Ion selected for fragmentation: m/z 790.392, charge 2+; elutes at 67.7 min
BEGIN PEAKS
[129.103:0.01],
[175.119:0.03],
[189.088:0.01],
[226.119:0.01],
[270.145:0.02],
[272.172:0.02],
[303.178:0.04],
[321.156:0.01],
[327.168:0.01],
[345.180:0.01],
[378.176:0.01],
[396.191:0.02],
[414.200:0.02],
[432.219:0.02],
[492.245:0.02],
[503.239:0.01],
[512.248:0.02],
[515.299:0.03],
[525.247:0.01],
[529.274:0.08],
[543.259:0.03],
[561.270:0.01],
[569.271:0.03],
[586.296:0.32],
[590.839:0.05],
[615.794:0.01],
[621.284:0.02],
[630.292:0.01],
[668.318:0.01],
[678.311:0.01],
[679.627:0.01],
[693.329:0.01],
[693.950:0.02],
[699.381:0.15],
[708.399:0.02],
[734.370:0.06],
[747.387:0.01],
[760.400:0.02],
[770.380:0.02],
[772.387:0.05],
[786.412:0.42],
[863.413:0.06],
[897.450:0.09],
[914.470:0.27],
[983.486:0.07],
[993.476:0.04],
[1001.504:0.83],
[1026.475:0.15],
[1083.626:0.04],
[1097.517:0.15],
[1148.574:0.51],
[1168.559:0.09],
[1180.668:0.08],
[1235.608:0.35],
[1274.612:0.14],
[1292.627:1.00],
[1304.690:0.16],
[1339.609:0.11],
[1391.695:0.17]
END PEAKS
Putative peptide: STVGSFSQSLGPEGAR 99%
Modifications: none | Elemental formula: C66H106N20O25 | Explained intensity: 68% | Bond coverage: 12 of 15 | Source protein: SPX domain-containing protein (BN1205_105540, B6KW32) | Residues: 344-359
Interpreted peaks:
BEGIN PEAKS
[129.103:0.01] (?),
[175.119:0.03] (y1),
[189.088:0.01] (b2),
[226.119:0.01] (?),
[270.145:0.02] (b3-H2O),
[272.172:0.02] (?),
[303.178:0.04] (y3),
[321.156:0.01] (?),
[327.168:0.01] (b4-H2O),
[345.180:0.01] (b4),
[378.176:0.01] (?),
[396.191:0.02] (?),
[414.200:0.02] (b5-H2O),
[432.219:0.02] (y4),
[492.245:0.02] (y10-H2O 2+),
[503.239:0.01] (?),
[512.248:0.02] (y5-NH3),
[515.299:0.03] (?),
[525.247:0.01] (?),
[529.274:0.08] (y5),
[543.259:0.03] (?),
[561.270:0.01] (b6-H2O),
[569.271:0.03] (y6-NH3),
[586.296:0.32] (y6),
[590.839:0.05] (?),
[615.794:0.01] (?),
[621.284:0.02] (?),
[630.292:0.01] (?),
[668.318:0.01] (?),
[678.311:0.01] (?),
[679.627:0.01] (?),
[693.329:0.01] (?),
[693.950:0.02] (?),
[699.381:0.15] (y7),
[708.399:0.02] (?),
[734.370:0.06] (?),
[747.387:0.01] (?),
[760.400:0.02] (?),
[770.380:0.02] (?),
[772.387:0.05] (?),
[786.412:0.42] (y8),
[863.413:0.06] (?),
[897.450:0.09] (y9-NH3),
[914.470:0.27] (y9),
[983.486:0.07] (y10-H2O),
[993.476:0.04] (?),
[1001.504:0.83] (y10),
[1026.475:0.15] (?),
[1083.626:0.04] (?),
[1097.517:0.15] (?),
[1148.574:0.51] (?),
[1168.559:0.09] (?),
[1180.668:0.08] (?),
[1235.608:0.35] (y12),
[1274.612:0.14] (y13-H2O),
[1292.627:1.00] (y13),
[1304.690:0.16] (?),
[1339.609:0.11] (?),
[1391.695:0.17] (y14)
END PEAKS

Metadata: The study's record names Homo sapiens and Toxoplasma gondii RH. The sample: strain: RH AP2XII-1 mAID / AP2XI-2 mAID; material: infected human foreskin fibroblast cells; genotype: AP2XII-1 and AP2XI-2 conditional double knockdown (auxin-inducible degron); treatment: indole-3-acetic acid (AP2 depletion); time: 48 h; medium: DMEM with 10% fetal bovine serum. Proteins were proteolysed with trypsin. The instrument was Q Exactive HF.